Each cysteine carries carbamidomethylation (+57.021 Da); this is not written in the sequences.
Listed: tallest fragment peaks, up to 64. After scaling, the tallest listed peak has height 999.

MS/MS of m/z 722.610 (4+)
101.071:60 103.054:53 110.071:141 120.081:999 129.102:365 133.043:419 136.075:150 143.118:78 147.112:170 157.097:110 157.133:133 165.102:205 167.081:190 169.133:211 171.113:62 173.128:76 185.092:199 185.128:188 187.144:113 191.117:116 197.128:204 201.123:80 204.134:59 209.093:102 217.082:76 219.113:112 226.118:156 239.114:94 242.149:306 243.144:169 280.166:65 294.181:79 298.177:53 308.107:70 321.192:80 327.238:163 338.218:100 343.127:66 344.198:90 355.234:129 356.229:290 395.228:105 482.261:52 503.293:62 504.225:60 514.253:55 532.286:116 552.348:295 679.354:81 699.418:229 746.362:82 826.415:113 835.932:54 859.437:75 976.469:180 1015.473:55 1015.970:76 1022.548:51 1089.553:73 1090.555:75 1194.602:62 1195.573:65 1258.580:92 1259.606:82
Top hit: NKIPVFCPSLTDGSIGDM(+15.99)LFFHTFK (very strong, 99%)
Modified residues: oxidation on M18
Elemental formula: C133H199N31O37S2
Intensity explained: 49%
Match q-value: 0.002
Protein match: Deoxyhypusine synthase (DASC09_044110, A0AAV5QRB1)
Residues: 242-266
Residues whose order the peaks leave open: N1-K2, P4-V5, C7-I15, G16-L19
Peak identities: 147.112 = y1, 294.181 = y2, 395.228 = y3, 532.286 = y4, 679.354 = y5, 826.415 = y6, 1258.580 = y10, 243.144 = b2, 356.229 = b3, 552.348 = b5, 699.418 = b6, 129.102 = y1-H2O, 1022.548 = y8-CH4SO, 226.118 = b2-NH3, 338.218 = b3-H2O, 280.166 = internal-PSL-H2O, 298.177 = internal-PSL, 344.198 = internal-PVF, 504.225 = internal-PVFC, 514.253 = internal-PSLTD, 110.071 = H immonium, 120.081 = F immonium, 133.043 = C(cam) immonium

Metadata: The sample material stems from Saccharomycopsis capsularis. Recorded for this sample: strain: NRRL Y-17639; genotype: tRNA-Leu(CAG) deletion; material: cells; treatment: sporulation condition; medium: YM agar; time: 24 days at 25 °C. Proteolytic enzyme: trypsin. For these measurements the instrument was Q Exactive and fragmentation was done by HCD.